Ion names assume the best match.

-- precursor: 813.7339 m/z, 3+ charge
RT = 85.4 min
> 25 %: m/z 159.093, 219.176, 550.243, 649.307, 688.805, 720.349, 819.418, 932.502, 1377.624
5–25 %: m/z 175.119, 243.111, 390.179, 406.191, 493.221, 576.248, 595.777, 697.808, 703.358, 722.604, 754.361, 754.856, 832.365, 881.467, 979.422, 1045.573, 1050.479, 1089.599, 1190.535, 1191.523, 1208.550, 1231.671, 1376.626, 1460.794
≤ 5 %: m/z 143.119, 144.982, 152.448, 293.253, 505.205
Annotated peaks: {"175.119": "y1 +R", "406.191": "y3 +AC[Carbamidomethyl]", "493.221": "y4 +S", "550.243": "y5 +G", "649.307": "y6 +V", "720.349": "y7 +A", "819.418": "y8 +V", "932.502": "y9 +L", "1045.573": "y10 +L", "1231.671": "y11 +W", "1460.794": "y14 +AGT", "243.111": "b2 +[Carbamidomethyl]-AN", "390.179": "b3 +F", "505.205": "b4 +D", "576.248": "b5 +A", "832.365": "b7 +QQ", "979.422": "b8 +F", "1050.479": "b9 +A", "1208.550": "b11 +GT", "1190.535": "b11-H2O", "1191.523": "b11-NH3", "1376.626": "b12-H2O", "159.093": "immonium W"}
Best candidate: [Carbamidomethyl]-ANFDAQQFAGTWLLVAVGSAC[Carbamidomethyl]R
Certainty: 65%
Measured neutral mass: 2438.180 Da

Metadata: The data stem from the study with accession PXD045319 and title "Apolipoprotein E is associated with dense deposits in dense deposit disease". Material from Homo sapiens was analysed. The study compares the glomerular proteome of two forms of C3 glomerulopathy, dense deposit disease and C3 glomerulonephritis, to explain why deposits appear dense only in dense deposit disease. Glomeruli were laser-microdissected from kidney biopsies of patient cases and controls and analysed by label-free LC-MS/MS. Conditions of this sample: material: laser-microdissected glomeruli (FFPE kidney biopsy); clinical group: dense deposit disease. Proteins were subjected to digestion with trypsin.